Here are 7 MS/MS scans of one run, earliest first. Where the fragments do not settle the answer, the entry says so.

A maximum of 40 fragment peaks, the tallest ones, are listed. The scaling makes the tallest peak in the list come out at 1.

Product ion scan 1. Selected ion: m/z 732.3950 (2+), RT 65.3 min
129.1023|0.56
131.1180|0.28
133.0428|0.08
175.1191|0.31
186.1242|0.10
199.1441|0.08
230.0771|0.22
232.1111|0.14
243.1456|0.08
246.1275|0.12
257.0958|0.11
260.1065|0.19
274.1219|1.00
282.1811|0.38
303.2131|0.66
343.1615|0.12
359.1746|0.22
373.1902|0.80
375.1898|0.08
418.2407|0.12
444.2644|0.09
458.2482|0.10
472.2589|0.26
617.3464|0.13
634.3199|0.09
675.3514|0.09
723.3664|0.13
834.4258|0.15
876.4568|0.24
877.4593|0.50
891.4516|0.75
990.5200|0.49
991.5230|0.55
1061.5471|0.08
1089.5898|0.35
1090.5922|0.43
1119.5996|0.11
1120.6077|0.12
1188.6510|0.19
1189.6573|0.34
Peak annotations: [(175.1191, "y1 +R"), (303.2131, "y2 +K"), (418.2407, "y3 +D"), (634.3199, "y5 +TD"), (834.4258, "y7 +SI"), (891.4516, "y8 +G"), (990.5200, "y9 +V"), (1089.5898, "y10 +V"), (1188.6510, "y11 +V"), (274.1219, "b2 +IC[+57.0215]"), (373.1902, "b3 +V"), (472.2589, "b4 +V"), (246.1275, "a2"), (444.2644, "a4"), (199.1441, "int(VV)"), (232.1111, "int(C[+57.0215]V-CO)"), (260.1065, "int(C[+57.0215]V)"), (359.1746, "int(C[+57.0215]VV)"), (133.0428, "imm. C(cam)"), (991.5230, "y9 M+1"), (1090.5922, "y10 M+1"), (1189.6573, "y11 M+1")]
Leading candidate: IC[+57.0215]VVVGSITDDKR isolated at M+2
Estimated confidence: 0.99
Competing matches: none in contention
Protein match: Large ribosomal subunit protein uL15/eL18 domain-containing protein (NEMVEDRAFT_v1g236404, A7RJH9) | Order not fixed by the main ion series: I1-C2, S7-I8, T9-D10

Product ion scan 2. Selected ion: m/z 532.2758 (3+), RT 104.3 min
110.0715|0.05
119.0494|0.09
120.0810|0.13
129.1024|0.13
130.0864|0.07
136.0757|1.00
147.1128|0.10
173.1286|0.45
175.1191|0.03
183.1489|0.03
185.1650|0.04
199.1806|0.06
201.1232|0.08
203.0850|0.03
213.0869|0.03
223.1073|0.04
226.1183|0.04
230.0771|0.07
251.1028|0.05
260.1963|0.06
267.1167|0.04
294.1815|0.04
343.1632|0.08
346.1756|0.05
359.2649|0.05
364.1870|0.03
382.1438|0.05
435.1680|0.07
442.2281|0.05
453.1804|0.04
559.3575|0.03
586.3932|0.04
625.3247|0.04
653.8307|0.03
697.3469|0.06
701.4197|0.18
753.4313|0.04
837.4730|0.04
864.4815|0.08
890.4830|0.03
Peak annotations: [(147.1128, "y1 +K"), (294.1815, "y2 +F"), (753.4313, "y6"), (890.4830, "y7 +H"), (625.3247, "y10++ +PDF"), (653.8307, "y11++ +G"), (697.3469, "y12++ +S"), (201.1232, "b2 +SL"), (442.2281, "b5 +SGP"), (129.1024, "y1-H2O"), (130.0864, "y1-NH3"), (173.1286, "a2"), (110.0715, "imm. H"), (120.0810, "imm. F")]
Leading candidate: SLSGPDFHALQFFK isolated at M+1
Estimated confidence: 0.99
Competing matches: none in contention
Protein match: Uncharacterized protein (NEMVEDRAFT_v1g110064, A7S9M0) | Order not fixed by the main ion series: S1-L2, D6-F7, A9-F12

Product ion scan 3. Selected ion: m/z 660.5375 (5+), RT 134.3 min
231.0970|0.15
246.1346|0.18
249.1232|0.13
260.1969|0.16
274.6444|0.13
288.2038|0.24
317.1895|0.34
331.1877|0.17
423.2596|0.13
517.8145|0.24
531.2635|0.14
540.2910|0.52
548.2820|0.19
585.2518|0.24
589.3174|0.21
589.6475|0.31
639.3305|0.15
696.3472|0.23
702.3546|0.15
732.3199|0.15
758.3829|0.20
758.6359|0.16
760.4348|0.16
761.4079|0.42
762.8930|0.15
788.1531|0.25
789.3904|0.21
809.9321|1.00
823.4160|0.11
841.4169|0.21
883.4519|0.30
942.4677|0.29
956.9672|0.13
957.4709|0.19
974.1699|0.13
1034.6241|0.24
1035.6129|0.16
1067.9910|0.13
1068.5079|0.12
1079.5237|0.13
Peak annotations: [(260.1969, "y2 +LK"), (423.2596, "y3 +Y"), (317.1895, "y7+++"), (761.4079, "y12++"), (883.4519, "y14++ +ED"), (956.9672, "y15++ +F"), (249.1232, "b2 +FT"), (548.2820, "b5 +ELG"), (957.4709, "y15++ M+1")]
Leading candidate: FTELGTNKLEHLFEDVEQESHYIIYLK isolated at M+3
Estimated confidence: 0.75
Competing matches: none in contention

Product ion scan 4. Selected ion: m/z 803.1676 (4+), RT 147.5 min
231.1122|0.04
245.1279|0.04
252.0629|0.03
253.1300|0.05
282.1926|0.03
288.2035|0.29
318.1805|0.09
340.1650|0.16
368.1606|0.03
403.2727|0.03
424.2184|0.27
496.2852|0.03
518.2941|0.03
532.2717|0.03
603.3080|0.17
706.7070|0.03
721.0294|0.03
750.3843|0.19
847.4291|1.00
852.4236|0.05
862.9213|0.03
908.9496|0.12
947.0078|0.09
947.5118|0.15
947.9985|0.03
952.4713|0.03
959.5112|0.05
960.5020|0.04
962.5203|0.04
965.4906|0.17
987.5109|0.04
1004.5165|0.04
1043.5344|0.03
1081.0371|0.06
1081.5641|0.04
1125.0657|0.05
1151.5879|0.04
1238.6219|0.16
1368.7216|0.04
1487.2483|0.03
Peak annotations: [(288.2035, "y2 +LR"), (532.2717, "y4 +ED"), (603.3080, "y5 +A"), (847.4291, "y7 +PF"), (424.2184, "y7++"), (318.1805, "b3 +LGF"), (518.2941, "b5 +LS"), (908.9496, "b15++"), (965.4906, "b16++ +L"), (1125.0657, "b19++ +FTA"), (1081.0371, "b18-NH3++"), (245.1279, "int(PF)")]
Leading candidate: LGFLSPHIKEEYEC[+57.0215]LLFTALPFAEDLR isolated at M+1
Estimated confidence: 0.90
Competing matches: none in contention
Protein match: Ku domain-containing protein (NEMVEDRAFT_v1g245417, A7SI21) | Order not fixed by the main ion series: L1-F3, L4-S5, P6-L15, F17-A19, P21-F22, E24-D25, L26-R27

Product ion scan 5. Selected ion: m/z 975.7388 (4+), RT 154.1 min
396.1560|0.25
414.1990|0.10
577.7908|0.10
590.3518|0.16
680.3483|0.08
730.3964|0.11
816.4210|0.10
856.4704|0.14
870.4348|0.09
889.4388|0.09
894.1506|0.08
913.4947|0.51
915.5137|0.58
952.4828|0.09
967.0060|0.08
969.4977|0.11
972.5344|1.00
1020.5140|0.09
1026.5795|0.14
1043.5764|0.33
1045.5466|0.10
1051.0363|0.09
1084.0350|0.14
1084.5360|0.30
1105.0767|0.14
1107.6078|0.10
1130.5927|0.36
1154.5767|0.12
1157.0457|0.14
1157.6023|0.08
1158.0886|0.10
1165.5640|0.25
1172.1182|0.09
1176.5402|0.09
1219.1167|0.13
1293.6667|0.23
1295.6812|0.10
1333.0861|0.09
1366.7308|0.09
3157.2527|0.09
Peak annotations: [(590.3518, "y6"), (915.5137, "y9 +PDI"), (972.5344, "y10 +G"), (1043.5764, "y11 +A"), (1130.5927, "y12 +S"), (1293.6667, "y13 +Y"), (414.1990, "b5"), (870.4348, "b10"), (969.4977, "b11 +V"), (1154.5767, "b13 +NA"), (1084.0350, "b22++"), (1165.5640, "b23++ +Y"), (1157.0457, "b23-NH3++"), (1084.5360, "b22++ M+1")]
Leading candidate: AIGGDLSNAAVNALNEAEKAEQYLYYSAGPDIATTVAK isolated at M+1
Estimated confidence: 0.90
Competing matches: none in contention
Protein match: Prominin-like protein (NEMVEDRAFT_v1g209704, A7SBH1) | Order not fixed by the main ion series: A1-D5, L6-A10, N12-A13, L14-Q22, L24-Y25, P30-I32, A33-K38

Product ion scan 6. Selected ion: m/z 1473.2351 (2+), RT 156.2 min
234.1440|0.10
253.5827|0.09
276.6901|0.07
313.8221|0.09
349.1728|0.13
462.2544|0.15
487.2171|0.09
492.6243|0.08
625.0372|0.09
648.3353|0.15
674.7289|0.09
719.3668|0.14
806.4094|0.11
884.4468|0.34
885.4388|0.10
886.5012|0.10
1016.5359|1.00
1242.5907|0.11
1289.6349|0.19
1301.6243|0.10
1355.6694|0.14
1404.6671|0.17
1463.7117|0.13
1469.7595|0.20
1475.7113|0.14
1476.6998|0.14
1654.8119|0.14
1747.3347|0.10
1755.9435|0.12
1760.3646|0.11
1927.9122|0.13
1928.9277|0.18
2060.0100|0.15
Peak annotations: [(234.1440, "y2 +SK"), (349.1728, "y3 +D"), (462.2544, "y4 +L"), (648.3353, "y5 +W"), (719.3668, "y6 +A"), (806.4094, "y7 +S"), (1016.5359, "y9 +PL"), (1289.6349, "y12 +ASD"), (1404.6671, "y13 +D"), (1475.7113, "y14 +A"), (2060.0100, "y19"), (487.2171, "b5"), (884.4468, "b9"), (1242.5907, "b12 +TQE"), (1355.6694, "b13 +L"), (1654.8119, "b16 +LAD"), (1927.9122, "b19 +ASD"), (1463.7117, "prec-NH3++"), (1928.9277, "b19 M+1")]
Leading candidate: GKADDVQAVTQELLADASDPLSAWLDSK isolated at M+2
Estimated confidence: 0.99
Competing matches: none in contention
Protein match: Cysteine--tRNA ligase, cytoplasmic (NEMVEDRAFT_v1g159064, A7RID2) | Order not fixed by the main ion series: G1-D5, V6-V9, T10-E12, A17-D19, P20-L21, S27-K28

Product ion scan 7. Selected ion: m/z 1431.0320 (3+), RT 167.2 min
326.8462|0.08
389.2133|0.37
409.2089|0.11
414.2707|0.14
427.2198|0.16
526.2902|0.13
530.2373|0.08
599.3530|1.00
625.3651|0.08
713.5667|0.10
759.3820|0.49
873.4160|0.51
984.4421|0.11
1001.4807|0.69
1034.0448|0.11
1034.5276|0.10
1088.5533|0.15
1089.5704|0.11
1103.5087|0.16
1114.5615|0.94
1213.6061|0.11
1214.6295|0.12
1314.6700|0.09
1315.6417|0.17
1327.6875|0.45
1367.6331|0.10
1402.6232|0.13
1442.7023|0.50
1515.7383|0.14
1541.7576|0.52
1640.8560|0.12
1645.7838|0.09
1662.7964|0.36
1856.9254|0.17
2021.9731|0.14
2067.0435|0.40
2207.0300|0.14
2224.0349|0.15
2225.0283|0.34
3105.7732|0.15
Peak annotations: [(389.2133, "y3 +DVR"), (599.3530, "y5 +PI"), (759.3820, "y6 +C[+57.0215]"), (873.4160, "y7 +N"), (1001.4807, "y8 +Q"), (1114.5615, "y9 +I"), (1327.6875, "y11 +NV"), (1442.7023, "y12 +D"), (1541.7576, "y13 +V"), (1640.8560, "y14 +V"), (1856.9254, "y16 +SE"), (2067.0435, "y18 +PL"), (1034.0448, "y18++"), (1088.5533, "b9"), (1314.6700, "b11 +PE"), (1662.7964, "b14 +FSN"), (2021.9731, "b17 +PDF"), (2224.0349, "b19 +TT"), (984.4421, "y8-NH3"), (1645.7838, "b14-NH3"), (2207.0300, "b19-NH3"), (1103.5087, "b19-H2O++"), (427.2198, "int(PLSE)"), (526.2902, "int(PLSEV)"), (2225.0283, "b19 M+1")]
Leading candidate: FLGPEIFFHPEFSNPDFTTPLSEVVDNVIQNC[+57.0215]PIDVR isolated at M+1
Estimated confidence: 0.90
Competing matches: none in contention
Protein match: Actin-related protein 3 (NEMVEDRAFT_v1g165941, A7S3B3) | Order not fixed by the main ion series: F1-H9, P10-E11, F12-N14, P15-F17, P20-L21, S22-E23, N27-V28, P33-I34, D35-R37

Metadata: The biological source of the sample is Nematostella vectensis. Proteins were digested with trypsin. Setup: Q Exactive, HCD.